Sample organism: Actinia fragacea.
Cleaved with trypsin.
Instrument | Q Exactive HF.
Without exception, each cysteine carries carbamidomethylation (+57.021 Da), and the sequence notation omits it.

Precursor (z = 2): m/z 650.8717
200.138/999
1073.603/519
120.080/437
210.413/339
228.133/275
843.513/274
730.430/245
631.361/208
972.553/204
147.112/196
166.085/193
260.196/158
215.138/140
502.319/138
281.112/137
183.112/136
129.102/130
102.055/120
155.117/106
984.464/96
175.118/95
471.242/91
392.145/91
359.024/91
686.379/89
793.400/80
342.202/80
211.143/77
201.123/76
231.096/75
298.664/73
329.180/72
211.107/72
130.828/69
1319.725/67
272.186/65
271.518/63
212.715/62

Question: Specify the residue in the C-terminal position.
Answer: Residue: lysine (K).

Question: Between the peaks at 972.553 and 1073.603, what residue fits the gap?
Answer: Observed 101.050, residue mass 101.048, matched to threonine (T).

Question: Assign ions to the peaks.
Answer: 200.138 [a2]; 1073.603 [y9]; 228.133 [b2]; 843.513 [y7]; 730.430 [y6]; 631.361 [y5]; 972.553 [y8]; 147.112 [y1]; 260.196 [y2]; 215.138 [int(LT)]; 502.319 [y4]; 129.102 [y1-H2O]; 102.055 [immonium E]; 471.242 [int(ELVE)]; 342.202 [int(ELV)]; 231.096 [int(TE)]; 329.180 [b3]; 211.107 [b2-NH3]

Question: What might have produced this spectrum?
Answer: NLTELVELELK
Reliability: secure
Could also be: n/a

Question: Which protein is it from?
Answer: Sorting nexin (LOC116301225, A0A6P8IHR3, Actinia tenebrosa), residues 373 to 383.

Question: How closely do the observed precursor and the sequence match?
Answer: We calculate m/z 650.8716, so the error is +0.2 ppm.

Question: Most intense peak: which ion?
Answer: It is a2 at m/z 200.138: the first 2 residues (NL), charge 1+, minus CO.